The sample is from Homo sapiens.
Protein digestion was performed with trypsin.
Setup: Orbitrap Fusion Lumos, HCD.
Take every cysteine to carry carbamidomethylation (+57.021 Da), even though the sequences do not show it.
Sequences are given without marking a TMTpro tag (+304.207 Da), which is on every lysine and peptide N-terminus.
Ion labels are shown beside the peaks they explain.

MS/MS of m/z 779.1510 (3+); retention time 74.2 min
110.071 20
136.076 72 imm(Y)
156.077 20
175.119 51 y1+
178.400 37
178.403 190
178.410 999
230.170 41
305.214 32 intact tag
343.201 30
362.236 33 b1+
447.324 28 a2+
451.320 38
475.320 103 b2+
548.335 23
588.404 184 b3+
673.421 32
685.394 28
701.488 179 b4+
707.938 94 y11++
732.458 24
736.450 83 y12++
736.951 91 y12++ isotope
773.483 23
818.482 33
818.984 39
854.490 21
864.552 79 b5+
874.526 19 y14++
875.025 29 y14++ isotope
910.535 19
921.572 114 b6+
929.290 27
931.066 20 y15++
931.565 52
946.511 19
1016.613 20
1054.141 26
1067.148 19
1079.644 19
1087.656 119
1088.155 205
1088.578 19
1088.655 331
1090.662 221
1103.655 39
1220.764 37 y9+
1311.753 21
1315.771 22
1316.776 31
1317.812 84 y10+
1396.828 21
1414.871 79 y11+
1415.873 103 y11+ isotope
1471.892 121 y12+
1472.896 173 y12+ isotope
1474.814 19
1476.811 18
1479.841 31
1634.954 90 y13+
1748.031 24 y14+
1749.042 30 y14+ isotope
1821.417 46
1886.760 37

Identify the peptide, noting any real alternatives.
{"GILLYGPPGTGKTLIAR": "almost certain"}

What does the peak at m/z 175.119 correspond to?
The identity of the m/z 175.119 peak is y1+: the last residue (R), charge 1+.

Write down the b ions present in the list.
b1, b2, b3, b4, b5 and b6.

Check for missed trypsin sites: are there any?
The number of missed sites is 1: after K12.

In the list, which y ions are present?
y1, y9, y10, y11, y12, y13, y14 and y15.